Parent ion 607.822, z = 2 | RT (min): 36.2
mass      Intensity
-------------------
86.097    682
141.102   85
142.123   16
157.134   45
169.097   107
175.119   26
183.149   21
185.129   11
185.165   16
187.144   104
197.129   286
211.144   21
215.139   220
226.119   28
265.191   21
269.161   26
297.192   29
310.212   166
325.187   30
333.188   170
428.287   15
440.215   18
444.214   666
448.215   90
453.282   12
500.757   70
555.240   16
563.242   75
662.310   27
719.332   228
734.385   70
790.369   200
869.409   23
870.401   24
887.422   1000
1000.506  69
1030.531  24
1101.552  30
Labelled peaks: 175.119 [y_1 +R], 333.188 [y_3 +GT], 448.215 [y_4 +D], 563.242 [y_5 +D], 662.310 [y_6 +V], 719.332 [y_7 +G], 790.369 [y_8 +A], 887.422 [y_9 +P], 444.214 [y_9++], 1000.506 [y_10 +I], 500.757 [y_10++], 1101.552 [y_11 +T], 215.139 [b_2 +IT], 869.409 [y_9-H2O], 870.401 [y_9-NH3], 197.129 [b_2-H2O], 310.212 [b_3-H2O], 187.144 [a_2], 141.102 [internal PA-CO], 169.097 [internal PA], 183.149 [internal IP-CO], 211.144 [internal IP], 226.119 [internal PAG], 325.187 [internal PAGV], 440.215 [internal PAGVD], 555.240 [internal PAGVDD], 86.097 [immonium L/I]
Best match: ITIPAGVDDGTR (0.99)
Formula: C51H87N15O19
Calculated mass: 1213.6303 Da
Intensity explained: 94%
Protein's organism: Synechocystis sp.
Residues the ladder does not order: G10-T11

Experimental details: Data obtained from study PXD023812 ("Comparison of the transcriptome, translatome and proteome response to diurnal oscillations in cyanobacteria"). The sample under study is from Synechocystis sp. PCC 6803 substr. GT-I. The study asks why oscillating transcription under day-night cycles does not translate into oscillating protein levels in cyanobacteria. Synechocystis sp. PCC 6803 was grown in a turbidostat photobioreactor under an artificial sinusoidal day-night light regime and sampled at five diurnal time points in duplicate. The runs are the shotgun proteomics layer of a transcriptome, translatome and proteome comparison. Bead-beating lysis in 8 M urea/TEAB, DTT/CAA reduction-alkylation, Lys-C then trypsin digestion, C18 Sep-Pak cleanup; nanoLC on 50 cm C18 column, 90 min gradient, Q Exactive HF data-dependent Top 8 acquisition. Sample conditions: strain: PCC 6803 substrain GT-I; material: cells; medium: BG-11; setting: turbidostat photobioreactor, artificial day-night light regime, 7% CO2. The protease used was trypsin. The mass spectrometer used was Q Exactive HF, with HCD as the fragmentation method.